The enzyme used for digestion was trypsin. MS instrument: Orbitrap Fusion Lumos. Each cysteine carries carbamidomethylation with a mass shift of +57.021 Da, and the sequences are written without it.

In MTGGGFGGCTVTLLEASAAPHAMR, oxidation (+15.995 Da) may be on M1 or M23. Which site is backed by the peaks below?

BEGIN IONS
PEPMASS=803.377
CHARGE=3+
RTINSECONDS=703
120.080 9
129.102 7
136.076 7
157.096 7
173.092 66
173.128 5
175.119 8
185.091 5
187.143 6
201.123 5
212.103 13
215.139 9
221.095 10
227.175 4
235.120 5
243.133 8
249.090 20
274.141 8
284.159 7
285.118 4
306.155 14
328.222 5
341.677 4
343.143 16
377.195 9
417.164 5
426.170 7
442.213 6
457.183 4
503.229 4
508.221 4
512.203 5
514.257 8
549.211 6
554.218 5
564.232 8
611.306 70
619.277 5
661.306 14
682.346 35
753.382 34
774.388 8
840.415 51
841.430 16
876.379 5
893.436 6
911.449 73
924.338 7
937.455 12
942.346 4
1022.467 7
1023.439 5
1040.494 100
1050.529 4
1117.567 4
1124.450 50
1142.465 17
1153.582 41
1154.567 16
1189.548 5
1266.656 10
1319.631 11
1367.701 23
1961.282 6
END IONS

It sits on M1: M[Oxidation]TGGGFGGCTVTLLEASAAPHAMR. With the modification on M1 there is a fit to y5+ at 611.306, y9+ at 911.449 and y10+ at 1040.494; with it on M23 there is not.

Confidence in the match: 99%
What each peak is:
mz,ion
120.080,Imm-F
173.128,int(TV-CO)
175.119,y1+
185.091,b2-CH4SO+
187.143,int(TL-CO)
201.123,int(TV)
215.139,int(TL)
221.095,a2+
227.175,int(LL)
235.120,int(PH)
243.133,int(LE)
249.090,b2+
306.155,y2+
328.222,int(TLL)
341.677,y6++
377.195,y3+
514.257,y4+
549.211,b6-H2O+
611.306,y5+
682.346,y6+
753.382,y7+
840.415,y8+
893.436,y9-H2O+
911.449,y9+
924.338,b10-H2O+
942.346,b10+
1040.494,y10+
1124.450,b12-H2O+
1142.465,b12+
1153.582,y11+
1266.656,y12+
1367.701,y13+